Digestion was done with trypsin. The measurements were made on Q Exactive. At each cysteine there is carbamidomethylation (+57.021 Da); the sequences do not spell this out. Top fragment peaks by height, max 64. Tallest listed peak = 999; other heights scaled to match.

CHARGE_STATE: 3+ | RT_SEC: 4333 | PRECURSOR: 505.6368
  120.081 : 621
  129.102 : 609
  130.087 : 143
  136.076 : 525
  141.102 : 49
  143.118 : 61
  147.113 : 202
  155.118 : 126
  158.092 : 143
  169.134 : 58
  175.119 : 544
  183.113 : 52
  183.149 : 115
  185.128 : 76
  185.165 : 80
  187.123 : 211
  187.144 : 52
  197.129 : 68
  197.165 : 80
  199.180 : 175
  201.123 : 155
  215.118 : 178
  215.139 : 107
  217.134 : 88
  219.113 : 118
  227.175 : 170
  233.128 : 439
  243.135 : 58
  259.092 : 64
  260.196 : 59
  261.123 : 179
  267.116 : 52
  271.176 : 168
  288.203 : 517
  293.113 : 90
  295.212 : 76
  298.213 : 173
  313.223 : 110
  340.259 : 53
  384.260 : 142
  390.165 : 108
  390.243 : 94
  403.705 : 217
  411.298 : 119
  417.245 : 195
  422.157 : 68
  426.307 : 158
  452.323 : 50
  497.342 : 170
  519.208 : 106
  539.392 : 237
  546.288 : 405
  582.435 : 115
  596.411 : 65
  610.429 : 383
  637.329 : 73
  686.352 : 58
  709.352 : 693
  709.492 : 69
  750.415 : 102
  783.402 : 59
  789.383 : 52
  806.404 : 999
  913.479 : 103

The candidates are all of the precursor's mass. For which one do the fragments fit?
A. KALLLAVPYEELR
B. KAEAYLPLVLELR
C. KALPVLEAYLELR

A, peptide KALLLAVPYEELR. The counts of b and y ions that match are 12 for A, 3 for B and 4 for C.

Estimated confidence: firm
Identified fragments: 136.076 immonium Y | 158.092 y1-NH3 | 169.134 internal VP-CO | 175.119 y1 | 183.113 b2-NH3 | 185.128 internal AL | 197.129 internal VP | 199.180 internal LL-CO | 215.139 internal EL-CO | 227.175 internal LL | 233.128 internal PY-CO | 243.135 internal EL | 259.092 internal EE | 261.123 internal PY | 271.176 y2-NH3 | 288.203 y2 | 293.113 internal YE | 295.212 b3-H2O | 298.213 internal ALL | 313.223 b3 | 340.259 internal LLL | 390.165 internal PYE | 403.705 y6²⁺ | 411.298 internal ALLL | 417.245 y3 | 422.157 internal YEE | 426.307 b4 | 519.208 internal PYEE | 539.392 b5 | 546.288 y4 | 582.435 a6 | 610.429 b6 | 709.352 y5 | 709.492 b7 | 789.383 y6-NH3 | 806.404 y6